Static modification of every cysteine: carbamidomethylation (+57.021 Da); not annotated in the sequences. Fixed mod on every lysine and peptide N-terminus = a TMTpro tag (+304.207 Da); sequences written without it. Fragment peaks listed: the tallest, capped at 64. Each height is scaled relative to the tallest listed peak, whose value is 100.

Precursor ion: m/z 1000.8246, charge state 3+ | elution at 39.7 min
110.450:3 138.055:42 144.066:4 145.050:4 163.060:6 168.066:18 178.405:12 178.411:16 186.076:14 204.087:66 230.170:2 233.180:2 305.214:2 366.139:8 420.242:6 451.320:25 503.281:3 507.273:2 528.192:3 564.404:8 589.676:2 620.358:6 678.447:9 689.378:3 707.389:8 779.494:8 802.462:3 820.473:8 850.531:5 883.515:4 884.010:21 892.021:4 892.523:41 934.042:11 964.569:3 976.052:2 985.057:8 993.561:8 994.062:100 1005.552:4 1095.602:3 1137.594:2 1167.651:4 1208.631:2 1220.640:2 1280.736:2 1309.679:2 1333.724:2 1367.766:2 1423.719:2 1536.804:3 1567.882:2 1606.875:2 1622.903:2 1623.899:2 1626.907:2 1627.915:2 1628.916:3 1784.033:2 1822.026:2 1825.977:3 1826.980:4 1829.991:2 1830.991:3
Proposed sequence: DSLSIN[Glycan:HexNAc2Hex5]ATNIK (strong)
Theoretical neutral mass: 2999.4565 Da; Error: -1.5 ppm; Share of listed intensity explained: 72%; Backbone bonds with an ion: 10 of 10; Organism: Homo sapiens; Observed mass: 2999.452 Da
Annotation:
110.450 3 unassigned
138.055 42 HexNAc fragment oxonium
144.066 4 HexNAc fragment oxonium
145.050 4 unassigned
163.060 6 unassigned
168.066 18 HexNAc-2H2O oxonium
178.405 12 unassigned
178.411 16 unassigned
186.076 14 HexNAc-H2O oxonium
204.087 66 HexNAc oxonium
230.170 2 unassigned
233.180 2 unassigned
305.214 2 intact tag
366.139 8 HexHexNAc oxonium
420.242 6 b1
451.320 25 y1
503.281 3 unassigned
507.273 2 b2
528.192 3 Hex2HexNAc oxonium
564.404 8 y2
589.676 2 unassigned
620.358 6 b3
678.447 9 y3
689.378 3 b4-H2O
707.389 8 b4
779.494 8 y4
802.462 3 b5-H2O
820.473 8 b5
850.531 5 y5
883.515 4 unassigned
884.010 21 unassigned
892.021 4 unassigned
892.523 41 Y0++
934.042 11 unassigned
964.569 3 y6
976.052 2 unassigned
985.057 8 unassigned
993.561 8 unassigned
994.062 100 Y1++
1005.552 4 b7
1095.602 3 Y2++
1137.594 2 unassigned
1167.651 4 unassigned
1208.631 2 unassigned
1220.640 2 b9
1280.736 2 unassigned
1309.679 2 unassigned
1333.724 2 b10
1367.766 2 unassigned
1423.719 2 unassigned
1536.804 3 unassigned
1567.882 2 unassigned
1606.875 2 unassigned
1622.903 2 unassigned
1623.899 2 unassigned
1626.907 2 unassigned
1627.915 2 unassigned
1628.916 3 unassigned
1784.033 2 Y0
1822.026 2 unassigned
1825.977 3 unassigned
1826.980 4 unassigned
1829.991 2 unassigned
1830.991 3 unassigned

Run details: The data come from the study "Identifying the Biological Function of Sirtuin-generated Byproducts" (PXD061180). The sample comes from Homo sapiens. Recorded for this sample: strain: HCT116; material: cell lysate; extract: soluble fraction after 48-58 °C heat gradient; multiplexed treatments: water control, O-acetyl-ADP-ribose, ADP-ribose, nicotinamide, NAD, AMP (1 mM each). Protein cleavage by trypsin. The mass spectrometer used was Orbitrap Fusion Lumos, with HCD as the fragmentation method.